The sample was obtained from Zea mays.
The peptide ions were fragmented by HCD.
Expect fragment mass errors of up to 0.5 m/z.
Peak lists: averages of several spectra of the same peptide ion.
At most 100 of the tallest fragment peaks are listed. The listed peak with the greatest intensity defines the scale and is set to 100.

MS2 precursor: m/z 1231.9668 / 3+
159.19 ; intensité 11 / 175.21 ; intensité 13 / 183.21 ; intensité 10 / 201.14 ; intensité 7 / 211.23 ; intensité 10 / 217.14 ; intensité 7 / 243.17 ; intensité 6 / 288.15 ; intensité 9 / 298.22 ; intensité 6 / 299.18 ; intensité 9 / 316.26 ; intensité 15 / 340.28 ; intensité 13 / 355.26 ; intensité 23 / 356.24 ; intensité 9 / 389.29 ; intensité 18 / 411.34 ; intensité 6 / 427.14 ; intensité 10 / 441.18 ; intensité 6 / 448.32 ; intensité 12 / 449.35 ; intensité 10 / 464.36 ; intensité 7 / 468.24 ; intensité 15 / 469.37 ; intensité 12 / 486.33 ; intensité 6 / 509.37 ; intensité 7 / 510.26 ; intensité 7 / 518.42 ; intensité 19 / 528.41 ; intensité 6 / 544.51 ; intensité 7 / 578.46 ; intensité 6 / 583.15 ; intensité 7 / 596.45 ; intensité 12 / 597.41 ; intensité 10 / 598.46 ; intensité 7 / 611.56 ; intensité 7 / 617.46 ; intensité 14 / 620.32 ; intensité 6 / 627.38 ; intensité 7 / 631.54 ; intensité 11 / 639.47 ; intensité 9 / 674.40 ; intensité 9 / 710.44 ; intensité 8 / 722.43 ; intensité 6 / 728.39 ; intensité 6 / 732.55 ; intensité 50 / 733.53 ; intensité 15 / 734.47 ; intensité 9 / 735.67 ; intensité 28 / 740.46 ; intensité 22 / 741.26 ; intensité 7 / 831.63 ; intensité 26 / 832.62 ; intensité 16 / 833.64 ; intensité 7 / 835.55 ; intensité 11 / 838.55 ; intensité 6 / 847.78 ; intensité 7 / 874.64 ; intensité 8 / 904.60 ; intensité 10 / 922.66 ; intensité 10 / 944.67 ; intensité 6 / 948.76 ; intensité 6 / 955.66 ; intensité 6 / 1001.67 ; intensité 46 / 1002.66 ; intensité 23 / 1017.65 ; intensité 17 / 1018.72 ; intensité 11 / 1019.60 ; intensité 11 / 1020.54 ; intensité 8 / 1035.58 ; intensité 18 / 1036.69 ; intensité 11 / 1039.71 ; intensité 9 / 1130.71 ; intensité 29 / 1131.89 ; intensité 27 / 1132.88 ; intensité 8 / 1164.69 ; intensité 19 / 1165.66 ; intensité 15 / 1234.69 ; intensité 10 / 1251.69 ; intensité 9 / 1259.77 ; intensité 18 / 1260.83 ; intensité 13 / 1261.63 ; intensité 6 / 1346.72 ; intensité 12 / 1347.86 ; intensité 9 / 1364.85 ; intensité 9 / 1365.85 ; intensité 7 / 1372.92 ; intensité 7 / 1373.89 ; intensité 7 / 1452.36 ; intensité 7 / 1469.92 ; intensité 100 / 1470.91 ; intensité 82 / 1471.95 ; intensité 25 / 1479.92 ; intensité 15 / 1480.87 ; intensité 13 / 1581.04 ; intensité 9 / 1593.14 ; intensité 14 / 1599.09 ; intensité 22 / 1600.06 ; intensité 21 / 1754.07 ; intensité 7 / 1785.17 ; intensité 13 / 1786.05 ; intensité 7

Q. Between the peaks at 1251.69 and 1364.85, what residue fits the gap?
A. The interval measures 113.16 and matches leucine or isoleucine (L/I), residue mass 113.08.

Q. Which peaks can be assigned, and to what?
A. 159.19 -> imm. W, 175.21 -> y1, 288.15 -> y2, 316.26 -> y5 2+, 355.26 -> b4, 389.29 -> y3, 464.36 -> a5, 518.42 -> y4, 620.32 -> b6, 631.54 -> y5, 732.55 -> y6, 733.53 -> y6 13C, 735.67 -> y13 2+, 740.46 -> b14 2+, 831.63 -> y7, 832.62 -> y7 13C, 835.55 -> b8, 838.55 -> b16-H2O 2+, 847.78 -> b16 2+, 904.60 -> b9-H2O, 922.66 -> b9, 944.67 -> y8, 955.66 -> b18 2+, 1001.67 -> y9, 1002.66 -> y9 13C, 1017.65 -> b10-H2O, 1018.72 -> b10-H2O 13C, 1035.58 -> b10, 1036.69 -> b10 13C, 1039.71 -> b19-H2O 2+, 1130.71 -> y10, 1164.69 -> b11, 1234.69 -> b12-NH3, 1251.69 -> b12, 1259.77 -> y11, 1260.83 -> y11 13C, 1364.85 -> b13, 1365.85 -> b13 13C, 1372.92 -> y12, 1373.89 -> y12 13C, 1469.92 -> y13, 1470.91 -> y13 13C, 1479.92 -> b14, 1599.09 -> y14, 1600.06 -> y14 13C, 1785.17 -> y15, 1786.05 -> y15 13C

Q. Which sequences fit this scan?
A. IAGLHQNTSIESIDITDTWEPLEEGLVTLETIR
Confidence: almost certain, 99%

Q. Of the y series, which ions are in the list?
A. y1, y2, y3, y4, y5, y6, y7, y8, y9, y10, y11, y12, y13, y14 and y15.

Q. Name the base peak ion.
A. What appears at m/z 1469.92 is y13, namely the last 13 residues (PLEEGLVTLETIR), charge 1+.